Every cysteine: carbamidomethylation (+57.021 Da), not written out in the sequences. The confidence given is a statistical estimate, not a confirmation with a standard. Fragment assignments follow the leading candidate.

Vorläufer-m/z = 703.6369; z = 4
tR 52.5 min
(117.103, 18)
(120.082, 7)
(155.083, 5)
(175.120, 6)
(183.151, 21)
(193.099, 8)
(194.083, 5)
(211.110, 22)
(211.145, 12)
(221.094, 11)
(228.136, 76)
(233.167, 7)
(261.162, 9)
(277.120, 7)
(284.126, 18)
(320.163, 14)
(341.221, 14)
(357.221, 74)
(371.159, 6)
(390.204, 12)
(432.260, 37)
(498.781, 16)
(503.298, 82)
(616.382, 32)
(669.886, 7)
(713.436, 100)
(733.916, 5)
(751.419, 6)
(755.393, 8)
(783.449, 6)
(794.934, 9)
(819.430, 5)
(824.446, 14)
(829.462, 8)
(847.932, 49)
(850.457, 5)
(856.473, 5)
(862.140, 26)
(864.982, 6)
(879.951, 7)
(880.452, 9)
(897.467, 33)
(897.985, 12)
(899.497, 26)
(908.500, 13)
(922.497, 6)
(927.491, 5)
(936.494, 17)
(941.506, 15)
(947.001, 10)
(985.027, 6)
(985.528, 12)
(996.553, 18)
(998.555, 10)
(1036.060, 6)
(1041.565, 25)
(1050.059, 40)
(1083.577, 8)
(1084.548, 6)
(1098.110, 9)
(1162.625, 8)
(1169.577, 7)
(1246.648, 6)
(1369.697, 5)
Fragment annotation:
175.120,y1 +R
432.260,y4 +GTV
503.298,y5 +A
616.382,y6 +L
713.436,y7 +P
357.221,y7(2+)
899.497,y9 +GE
996.553,y10 +P
498.781,y10(2+)
1246.648,y12 +YS
829.462,y16(2+)
897.985,y17(2+) +H
941.506,y18(2+) +S
1041.565,y20(2+) +SL
1098.110,y21(2+) +I
1162.625,y22(2+) +E
824.446,y23(3+) +F
862.140,y24(3+) +L
228.136,b2 +VQ
341.221,b3 +L
733.916,b13(2+)
783.449,b14(2+) +V
864.982,b15(2+) +Y
908.500,b16(2+) +S
985.528,b18(2+) +PG
1050.059,b19(2+) +E
211.110,b2-17
856.473,b15-17(2+)
155.083,int. PG
183.151,int. PL-28
211.145,int. PL
233.167,int. LF-28
261.162,int. LF
277.120,int. FE
284.126,int. PGE
371.159,int. SPGE
390.204,int. LFE
120.082,Imm-F
Proposed sequence: VQLFEISLSHGRVVYSPGEPLAGTVR (prob. 0.99)
PTMs: none; Monoisotopic mass: 2810.5079 Da; Precursor error: +3.8 ppm; Intensity explained: 74%; Precursor neutral mass: 2810.518 Da

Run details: The sample was prepared from Homo sapiens. Digested with trypsin. Method used for fragmentation: HCD.